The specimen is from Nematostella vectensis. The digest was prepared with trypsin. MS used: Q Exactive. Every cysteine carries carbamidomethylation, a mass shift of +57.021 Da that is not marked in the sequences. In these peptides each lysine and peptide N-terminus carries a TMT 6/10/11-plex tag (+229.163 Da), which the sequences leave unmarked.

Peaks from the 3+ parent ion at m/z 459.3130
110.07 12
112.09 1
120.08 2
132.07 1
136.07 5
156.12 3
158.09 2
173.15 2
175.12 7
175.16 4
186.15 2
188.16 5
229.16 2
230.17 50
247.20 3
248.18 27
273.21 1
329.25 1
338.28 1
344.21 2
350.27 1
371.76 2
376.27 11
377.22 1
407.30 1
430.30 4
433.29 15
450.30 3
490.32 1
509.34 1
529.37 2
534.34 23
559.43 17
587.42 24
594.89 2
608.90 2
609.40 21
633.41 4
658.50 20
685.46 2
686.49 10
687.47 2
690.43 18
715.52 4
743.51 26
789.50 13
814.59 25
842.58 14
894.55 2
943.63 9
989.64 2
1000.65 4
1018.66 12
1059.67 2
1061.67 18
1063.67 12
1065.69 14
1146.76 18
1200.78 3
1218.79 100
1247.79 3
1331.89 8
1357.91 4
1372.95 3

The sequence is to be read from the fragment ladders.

At charge 3+, a precursor m/z of 459.3130 gives a neutral mass of 1374.917 Da.

The y ions, taken from the C-terminus, build up from water plus a proton (19.018):
y1 376.27: +357.25 = K(+229.16)
y2 433.29: +57.02 = G
y3 534.34: +101.05 = T
y4 633.41: +99.07 = V
y5 690.43: +57.02 = G
y6 789.50: +99.07 = V
Last y -> MH+ (whole peptide): 586.42 = K(+229.16) with the terminal +229.16

From the N-terminus, the b series, with one proton (1.007) as its origin:
b1 587.42: +586.41 = K(+229.16) with the terminal +229.16
b2 686.49: +99.07 = V
b3 743.51: +57.02 = G
b4 842.58: +99.07 = V
b5 943.63: +101.05 = T
b6 1000.65: +57.02 = G
From the final b ion to the full peptide (MH+, water subtracted): 357.26 = K(+229.16)

The peptide that matches is KVGVTGK, with a calculated mass of 1374.917 Da.

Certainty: near certain
Explained peaks:
ion	m/z
intact tag	230.17
b3	743.51
a4	814.59
b1	587.42
y3	534.34
a2	658.50
y5	690.43
a1	559.43
y2	433.29
b4	842.58
y6	789.50
y1	376.27
b2	686.49
b5	943.63
y4	633.41
b6	1000.65
a3	715.52